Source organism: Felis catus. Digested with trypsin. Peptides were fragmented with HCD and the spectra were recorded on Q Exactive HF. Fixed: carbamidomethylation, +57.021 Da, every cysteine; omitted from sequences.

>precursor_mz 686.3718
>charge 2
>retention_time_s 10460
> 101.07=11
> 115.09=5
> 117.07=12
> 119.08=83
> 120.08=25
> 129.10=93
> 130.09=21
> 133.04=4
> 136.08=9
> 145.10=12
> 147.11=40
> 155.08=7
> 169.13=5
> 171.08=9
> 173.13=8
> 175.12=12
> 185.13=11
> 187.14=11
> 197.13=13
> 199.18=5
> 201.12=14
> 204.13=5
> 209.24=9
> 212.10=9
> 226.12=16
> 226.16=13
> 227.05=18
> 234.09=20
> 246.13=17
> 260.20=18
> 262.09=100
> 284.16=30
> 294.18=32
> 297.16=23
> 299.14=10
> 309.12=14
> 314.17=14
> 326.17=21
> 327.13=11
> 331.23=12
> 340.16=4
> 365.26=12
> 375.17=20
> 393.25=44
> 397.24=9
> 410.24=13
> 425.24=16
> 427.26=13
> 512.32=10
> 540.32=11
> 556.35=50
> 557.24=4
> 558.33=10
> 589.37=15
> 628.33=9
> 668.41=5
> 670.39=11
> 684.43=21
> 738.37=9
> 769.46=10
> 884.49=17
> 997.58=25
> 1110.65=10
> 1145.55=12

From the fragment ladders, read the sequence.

The precursor sits at m/z 686.3718 with charge 2+, so the neutral mass is 1370.729 Da.

y series, C-terminal end first, starting from the mass of water plus a proton (19.018):
y1 147.11: +128.09 = K
y2 260.20: +113.09 = L/I
y3 331.23: +71.03 = A
y5 556.35: +225.12 = a gap that may be P + Q (this step gives no order)
y6 670.39: +114.04 = N
y7 769.46: +99.07 = V
y8 884.49: +115.03 = D
y9 997.58: +113.09 = L/I
y10 1110.65: +113.07 = L/I
The gap from the last y ion to the whole peptide (MH+) is 261.09, which corresponds to a gap that may be C(+57.02) + T, or M(+15.99) + N (this step gives no order)

b series from the N-terminal end, starting value H+ (1.007):
b2 262.09: +261.08 = a gap that may be C(+57.02) + T, or M(+15.99) + N (this step gives no order)
b3 375.17: +113.08 = L/I

Partial sequence: [gap 261.08]LLDVN[gap 225.12]ALK. Read L as L or I.

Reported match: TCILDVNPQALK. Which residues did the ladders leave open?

Gap 261.08 -> TC(cam) (261.078)
Gap 225.12 -> PQ (225.111)
Whole peptide: calculated 1370.723 Da, measured 1370.729.

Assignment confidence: 99%
Peak assignments:
Q immonium	101.07
y1-H2O	129.10
y1-NH3	130.09
C(cam) immonium	133.04
y1	147.11
a2	234.09
y2	260.20
b2	262.09
int(PQA)	297.16
y3	331.23
int(NPQ)	340.16
b3	375.17
int(PQAL)	410.24
y5	556.35
y6	670.39
y7	769.46
y8	884.49
y9	997.58
y10	1110.65